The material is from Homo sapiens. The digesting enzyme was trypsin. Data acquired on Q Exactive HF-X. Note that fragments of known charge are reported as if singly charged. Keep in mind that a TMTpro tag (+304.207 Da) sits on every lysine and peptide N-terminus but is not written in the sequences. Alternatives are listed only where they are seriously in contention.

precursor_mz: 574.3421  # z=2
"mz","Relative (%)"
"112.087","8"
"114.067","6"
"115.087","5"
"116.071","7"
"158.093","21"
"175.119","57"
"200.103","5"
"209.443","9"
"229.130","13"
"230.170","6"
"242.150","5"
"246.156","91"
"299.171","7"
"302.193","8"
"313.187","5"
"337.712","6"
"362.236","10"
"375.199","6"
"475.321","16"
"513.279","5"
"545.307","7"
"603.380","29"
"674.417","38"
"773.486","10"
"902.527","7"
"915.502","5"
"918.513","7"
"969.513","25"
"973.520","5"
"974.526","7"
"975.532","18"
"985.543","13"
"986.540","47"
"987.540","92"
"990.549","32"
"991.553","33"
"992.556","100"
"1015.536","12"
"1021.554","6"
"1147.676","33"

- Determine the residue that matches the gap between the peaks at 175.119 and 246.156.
  The interval measures 71.037 and matches alanine (A), residue mass 71.037.

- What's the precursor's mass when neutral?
  With 1.00728 as the proton mass, (m/z − 1.00728) × 2 = 1146.670 Da.

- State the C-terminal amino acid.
  R = arginine.

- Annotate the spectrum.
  {"175.12": "y1+ +R", "246.16": "y2+ +A", "375.20": "y3+ +E", "545.31": "y5+ +AV", "362.24": "b1+ +G", "475.32": "b2+ +L", "603.38": "b3+ +Q", "674.42": "b4+ +A", "773.49": "b5+ +V", "902.53": "b6+ +E", "158.09": "y1-NH3+", "229.13": "y2-NH3+", "1147.68": "p+", "299.17": "internal QAV", "313.19": "internal LQA", "112.09": "imm R-NH3"}

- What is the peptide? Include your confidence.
  GLQAVEAR (0.99)

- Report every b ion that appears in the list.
  b1, b2, b3, b4, b5 and b6.

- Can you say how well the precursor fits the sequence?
  The calculated m/z comes out at 574.3414, for an error of +1.3 ppm.

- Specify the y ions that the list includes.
  y1, y2, y3 and y5.